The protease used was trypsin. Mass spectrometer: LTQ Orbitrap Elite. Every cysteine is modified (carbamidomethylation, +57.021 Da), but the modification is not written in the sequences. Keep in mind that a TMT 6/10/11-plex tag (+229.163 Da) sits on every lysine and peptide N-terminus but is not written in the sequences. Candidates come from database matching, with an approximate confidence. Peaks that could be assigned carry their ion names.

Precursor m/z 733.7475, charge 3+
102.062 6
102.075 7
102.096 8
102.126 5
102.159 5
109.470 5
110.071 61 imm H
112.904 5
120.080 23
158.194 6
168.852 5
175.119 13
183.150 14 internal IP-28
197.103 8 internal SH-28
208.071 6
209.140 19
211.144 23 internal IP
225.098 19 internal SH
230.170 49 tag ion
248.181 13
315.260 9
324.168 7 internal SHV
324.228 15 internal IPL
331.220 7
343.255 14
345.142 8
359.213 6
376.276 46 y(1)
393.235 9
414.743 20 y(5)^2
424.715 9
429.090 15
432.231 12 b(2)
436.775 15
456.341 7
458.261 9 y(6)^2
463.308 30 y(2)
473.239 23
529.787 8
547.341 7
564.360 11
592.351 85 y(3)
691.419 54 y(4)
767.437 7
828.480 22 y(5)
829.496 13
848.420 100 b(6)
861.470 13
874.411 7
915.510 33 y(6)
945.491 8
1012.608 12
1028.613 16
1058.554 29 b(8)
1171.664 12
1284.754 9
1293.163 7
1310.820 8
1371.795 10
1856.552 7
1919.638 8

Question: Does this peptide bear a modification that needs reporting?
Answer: Negative.

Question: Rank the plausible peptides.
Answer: SDTSDIPLLLSHVESK
Certainty: 0.99

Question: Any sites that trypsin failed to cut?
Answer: There are none.

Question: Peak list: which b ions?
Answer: b2, b6 and b8.

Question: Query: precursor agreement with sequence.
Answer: With a calculated m/z of 733.7473, the error comes to +0.3 ppm.

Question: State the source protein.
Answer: Family with sequence similarity 98, member B (Fam98b, D4AE02), residues 162 to 177 (shared; other genes: 1).